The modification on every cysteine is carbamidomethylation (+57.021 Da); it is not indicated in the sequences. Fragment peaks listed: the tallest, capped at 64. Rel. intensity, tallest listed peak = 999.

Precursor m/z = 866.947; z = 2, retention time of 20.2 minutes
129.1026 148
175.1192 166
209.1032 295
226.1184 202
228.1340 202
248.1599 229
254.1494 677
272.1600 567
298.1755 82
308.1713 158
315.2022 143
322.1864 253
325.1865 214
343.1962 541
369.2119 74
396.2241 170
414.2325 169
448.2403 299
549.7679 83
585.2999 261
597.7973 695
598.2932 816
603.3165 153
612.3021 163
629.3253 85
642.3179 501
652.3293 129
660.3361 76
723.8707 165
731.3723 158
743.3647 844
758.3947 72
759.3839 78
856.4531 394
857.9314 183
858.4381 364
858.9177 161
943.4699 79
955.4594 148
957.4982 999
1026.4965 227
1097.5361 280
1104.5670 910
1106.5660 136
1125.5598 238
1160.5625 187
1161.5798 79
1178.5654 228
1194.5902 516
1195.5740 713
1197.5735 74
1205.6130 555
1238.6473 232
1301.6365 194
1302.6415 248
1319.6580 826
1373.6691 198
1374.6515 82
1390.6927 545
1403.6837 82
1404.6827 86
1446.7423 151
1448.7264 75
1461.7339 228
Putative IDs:
  ASLAANTFTITGHAETK (prob. 0.99)
Mods: none
Monoisotopic mass: 1731.8792 Da
Matched intensity: 62%
Bonds covered: 12 of 16
Organism: Homo sapiens
Neutral mass: 1731.879 Da
Residues whose order the peaks leave open: A1-L3, A14-E15, T16-K17
Matched peaks:
248.1599,y2
448.2403,y4
585.2999,y5
642.3179,y6
743.3647,y7
856.4531,y8
957.4982,y9
1104.5670,y10
1205.6130,y11
603.3165,y11^2
1319.6580,y12
660.3361,y12^2
1390.6927,y13
1461.7339,y14
731.3723,y14^2
272.1600,b3
343.1962,b4
414.2325,b5
629.3253,b7
129.1026,y1-H2O
1301.6365,y12-H2O
1302.6415,y12-NH3
1373.6691,y13-NH3
254.1494,b3-H2O
325.1865,b4-H2O
396.2241,b5-H2O
612.3021,b7-NH3
315.2022,a4
857.9314,prec-H2O^2
858.4381,prec-NH3^2
209.1032,internal-HA

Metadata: Sample organism: Homo sapiens. Sample details: run type: fraction series; strain: HEK293; material: cells; fraction: 15. Note that fragmentation was by HCD.